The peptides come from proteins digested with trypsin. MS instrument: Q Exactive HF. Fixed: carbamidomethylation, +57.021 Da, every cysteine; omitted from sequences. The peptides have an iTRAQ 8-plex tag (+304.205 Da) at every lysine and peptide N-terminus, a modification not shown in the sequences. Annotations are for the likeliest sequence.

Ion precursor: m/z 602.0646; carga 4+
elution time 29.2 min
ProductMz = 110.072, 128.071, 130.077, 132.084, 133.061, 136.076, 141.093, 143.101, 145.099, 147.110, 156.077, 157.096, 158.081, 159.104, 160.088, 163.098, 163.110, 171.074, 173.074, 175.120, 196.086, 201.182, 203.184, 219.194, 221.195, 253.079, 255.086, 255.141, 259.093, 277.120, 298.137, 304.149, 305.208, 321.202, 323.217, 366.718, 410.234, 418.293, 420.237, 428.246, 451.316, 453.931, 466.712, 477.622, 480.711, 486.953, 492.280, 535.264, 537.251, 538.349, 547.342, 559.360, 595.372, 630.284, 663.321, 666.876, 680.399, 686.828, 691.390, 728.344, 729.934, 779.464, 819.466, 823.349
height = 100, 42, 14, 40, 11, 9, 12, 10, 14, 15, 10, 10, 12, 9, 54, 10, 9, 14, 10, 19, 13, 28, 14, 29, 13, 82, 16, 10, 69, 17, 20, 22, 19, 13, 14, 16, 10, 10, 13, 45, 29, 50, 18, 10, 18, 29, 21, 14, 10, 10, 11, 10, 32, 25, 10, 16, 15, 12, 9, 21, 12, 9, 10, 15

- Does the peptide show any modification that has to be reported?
  No.

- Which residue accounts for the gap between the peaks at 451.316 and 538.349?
  The two peaks differ by 87.033; this matches serine (S), residue mass 87.032.

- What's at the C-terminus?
  Lysine, i.e. K.

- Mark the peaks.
  451.316 -> y1 +K, 538.349 -> y2 +S, 595.372 -> y3 +G, 366.718 -> y4²⁺ +H, 819.466 -> y5 +S, 410.234 -> y5²⁺, 666.876 -> y10²⁺, 420.237 -> b1 +D, 535.264 -> b2 +D, 663.321 -> b3 +Q, 823.349 -> b4 +C, 480.711 -> b5²⁺ +H, 537.251 -> b6²⁺ +L, 630.284 -> b8²⁺ +GE, 686.828 -> b9²⁺ +L, 728.344 -> b10-H2O²⁺, 110.072 -> immonium H

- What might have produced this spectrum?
  DDQCHLGELTISHGSK
Estimated confidence: almost certain
Competing matches: none found

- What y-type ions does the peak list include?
  y1, y2, y3, y4, y5 and y10.

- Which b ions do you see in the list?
  b1, b2, b3, b4, b5, b6, b8 and b9.

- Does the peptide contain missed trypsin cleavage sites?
  No site was missed.